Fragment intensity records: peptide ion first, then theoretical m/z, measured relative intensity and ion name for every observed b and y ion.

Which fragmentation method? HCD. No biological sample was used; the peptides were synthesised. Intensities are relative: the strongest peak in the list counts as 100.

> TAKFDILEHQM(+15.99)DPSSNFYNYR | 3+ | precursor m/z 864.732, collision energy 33
173.092; 6 b2
175.119; 12 y1
301.187; 5 b3
338.182; 6 y2
448.255; 12 b4
452.225; 8 y3
563.282; 7 b5
574.262; 6 y9²⁺
592.309; 2 b10²⁺
615.289; 9 y4
676.366; 4 b6
762.357; 9 y5
789.451; 2 b7
837.852; 9 y13²⁺
876.400; 9 y6
902.373; 2 y14²⁺
918.493; 2 b8
958.915; 2 y15²⁺
963.432; 13 y7
1015.457; 2 y16²⁺
1050.464; 11 y8
1055.552; 2 b9
1072.971; 3 y17²⁺
1146.505; 7 y18²⁺
1147.517; 100 y9
1262.544; 12 y10
1409.579; 5 y11
1537.638; 4 y12
1674.697; 2 y13

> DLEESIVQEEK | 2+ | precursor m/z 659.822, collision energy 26
147.113; 10 y1
229.118; 100 b2
276.155; 14 y2
358.161; 48 b3
373.208; 1 y6²⁺
405.198; 21 y3
416.724; 3 y7²⁺
481.245; 1 y8²⁺
487.203; 21 b4
533.257; 52 y4
545.767; 9 y9²⁺
574.235; 13 b5
602.309; 2 y10²⁺
632.325; 94 y5
687.320; 6 b6
745.409; 36 y6
786.388; 5 b7
832.441; 96 y7
914.447; 1 b8
961.484; 90 y8
1043.489; 1 b9
1090.526; 74 y9
1172.532; 1 b10

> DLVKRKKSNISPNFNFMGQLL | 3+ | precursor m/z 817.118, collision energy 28
132.102; 14 y1
229.118; 5 b2
245.186; 66 y2
373.245; 4 y3
430.266; 3 y4
561.307; 2 y5
591.870; 16 b10²⁺
612.383; 3 b5
635.385; 27 b11²⁺
740.933; 18 b13²⁺
814.468; 30 b14²⁺
868.573; 3 b7
871.489; 76 b15²⁺
945.023; 88 b16²⁺
1010.543; 45 b17²⁺
1039.054; 38 b18²⁺
1103.083; 100 b19²⁺
1159.625; 10 b20²⁺
1269.764; 3 b11

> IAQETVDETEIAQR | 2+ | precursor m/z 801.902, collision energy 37
175.119; 32 y1
185.128; 22 b2
303.178; 13 y2
313.187; 23 b3
374.215; 33 y3
442.230; 6 b4
487.299; 35 y4
543.277; 2 b5
616.341; 16 y5
717.389; 43 y6
757.373; 1 b7
846.432; 60 y7
886.415; 1 b8
961.458; 100 y8
1060.527; 50 y9
1161.575; 64 y10
1290.617; 35 y11
1418.676; 4 y12
1489.713; 5 y13

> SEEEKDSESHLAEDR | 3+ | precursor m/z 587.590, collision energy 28
175.119; 23 y1
217.082; 55 b2
290.146; 31 y2
302.158; 1 y5²⁺
346.124; 18 b3
370.688; 24 y6²⁺
414.204; 52 y7²⁺
419.188; 13 y3
475.167; 9 b4
478.725; 2 y8²⁺
490.226; 87 y4
511.201; 1 b9²⁺
522.241; 34 y9²⁺
579.731; 100 b10²⁺
603.310; 77 y5
636.273; 30 b11²⁺
643.802; 44 y11²⁺
671.792; 9 b12²⁺
708.323; 39 y12²⁺
718.289; 15 b6
736.313; 17 b13²⁺
740.369; 9 y6
772.845; 59 y13²⁺
793.826; 16 b14²⁺
805.321; 3 b7
827.401; 7 y7
837.366; 1 y14²⁺
934.364; 14 b8
956.443; 1 y8
1021.396; 14 b9
1043.475; 3 y9
1158.502; 7 y10

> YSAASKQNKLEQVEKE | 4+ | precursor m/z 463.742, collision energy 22
148.060; 4 y1
251.103; 13 b2
276.155; 2 y2
316.666; 1 y5²⁺
322.140; 1 b3
393.177; 1 b4
405.198; 2 y3
407.547; 1 b11³⁺
415.554; 1 y10³⁺
437.729; 1 y7²⁺
450.233; 1 b12³⁺
458.253; 2 y11³⁺
483.256; 1 b13³⁺
487.263; 4 y12³⁺
504.266; 2 y4
510.942; 13 y13³⁺
534.621; 85 y14³⁺
558.798; 2 y9²⁺
563.632; 100 y15³⁺
608.304; 1 b6
622.828; 2 y10²⁺
632.325; 1 y5
674.846; 1 b12²⁺
686.875; 1 y11²⁺
730.391; 1 y12²⁺
761.368; 1 y6
765.910; 2 y13²⁺
788.902; 1 b14²⁺
874.452; 1 y7

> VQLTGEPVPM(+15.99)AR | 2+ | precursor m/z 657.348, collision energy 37
175.119; 8 y1
228.134; 100 b2
246.156; 4 y2
341.218; 11 b3
343.686; 2 y6²⁺
393.191; 1 y3
442.266; 2 b4
487.242; 1 y9²⁺
490.244; 18 y4
499.287; 1 b5
589.313; 2 y5
628.330; 1 b6
686.365; 47 y6
725.383; 1 b7
815.408; 3 y7
824.451; 1 b8
872.429; 13 y8
973.477; 14 y9
1068.539; 1 b10
1086.561; 9 y10

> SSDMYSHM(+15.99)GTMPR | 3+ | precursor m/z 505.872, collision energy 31
175.071; 55 b2
175.119; 22 y1
272.172; 26 y2
290.098; 40 b3
403.212; 14 y3
423.191; 45 y7²⁺
466.707; 58 y8²⁺
504.260; 6 y4
548.239; 86 y9²⁺
561.281; 61 y5
613.759; 63 y10²⁺
671.273; 100 y11²⁺
708.317; 44 y6
714.789; 42 y12²⁺
845.376; 13 y7
932.408; 19 y8
1095.471; 7 y9

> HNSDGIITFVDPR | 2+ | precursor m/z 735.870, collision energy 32
175.119; 7 y1
252.109; 14 b2
272.172; 100 y2
339.141; 2 b3
454.168; 4 b4
511.190; 3 b5
624.274; 8 b6
734.383; 3 y6
737.358; 6 b7
838.405; 2 b8
847.467; 4 y7
985.474; 1 b9
1017.573; 4 y9
1084.542; 1 b10
1132.600; 3 y10
1199.569; 14 b11
1219.632; 6 y11
1333.675; 4 y12